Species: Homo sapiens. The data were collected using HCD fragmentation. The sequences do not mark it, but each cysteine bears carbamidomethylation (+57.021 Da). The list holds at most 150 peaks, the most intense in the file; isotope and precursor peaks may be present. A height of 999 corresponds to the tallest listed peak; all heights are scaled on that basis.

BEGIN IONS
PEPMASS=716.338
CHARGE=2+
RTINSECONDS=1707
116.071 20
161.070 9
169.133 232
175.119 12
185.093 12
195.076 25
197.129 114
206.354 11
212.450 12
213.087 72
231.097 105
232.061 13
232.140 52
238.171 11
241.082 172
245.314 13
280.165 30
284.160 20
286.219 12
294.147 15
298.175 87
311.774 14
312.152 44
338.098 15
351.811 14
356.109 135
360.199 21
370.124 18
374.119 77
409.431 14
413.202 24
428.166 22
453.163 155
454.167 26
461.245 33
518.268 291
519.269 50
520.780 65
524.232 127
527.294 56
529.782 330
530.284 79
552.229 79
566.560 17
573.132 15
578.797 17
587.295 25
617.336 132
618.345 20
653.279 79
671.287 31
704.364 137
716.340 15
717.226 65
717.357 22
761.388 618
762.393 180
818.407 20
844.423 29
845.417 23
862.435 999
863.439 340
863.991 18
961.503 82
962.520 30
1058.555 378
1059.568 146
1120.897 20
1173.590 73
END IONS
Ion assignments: 169.133 internal-PV-CO, 175.119 y1, 185.093 internal-DP-CO, 197.129 internal-PV, 213.087 internal-DP, 231.097 a2, 232.140 y2, 241.082 b2-H2O, 280.165 internal-PVT-H2O, 298.175 internal-PVT, 312.152 internal-DPV, 356.109 b3-H2O, 360.199 y3, 374.119 b3, 413.202 internal-DPVT, 453.163 b4-H2O, 454.167 b4-H2O isotope, 461.245 y4, 518.268 y5, 519.269 y5 isotope, 520.780 y11-H2O++, 529.782 y11++, 530.284 y11++ isotope, 552.229 b5-H2O, 587.295 y12++, 617.336 y6, 618.345 y6 isotope, 653.279 b6-H2O, 671.287 b6, 704.364 y7, 716.340 p++, 761.388 y8, 762.393 y8 isotope, 844.423 y9-H2O, 862.435 y9, 863.439 y9 isotope, 961.503 y10, 1058.555 y11, 1173.590 y12
Sequence: EEDPVTGSVGTQGR
Confidence: 99%
Modified residues: none; Molecular formula: C57H94N18O25; Calculated monoisotopic mass: 1430.6638 Da; Matched intensity: 87%; Cleavages seen: 12 of 13; From protein: Protein Wnt-7a (WNT7A, O00755); Protein's organism: Homo sapiens; Residues the ladder does not order: none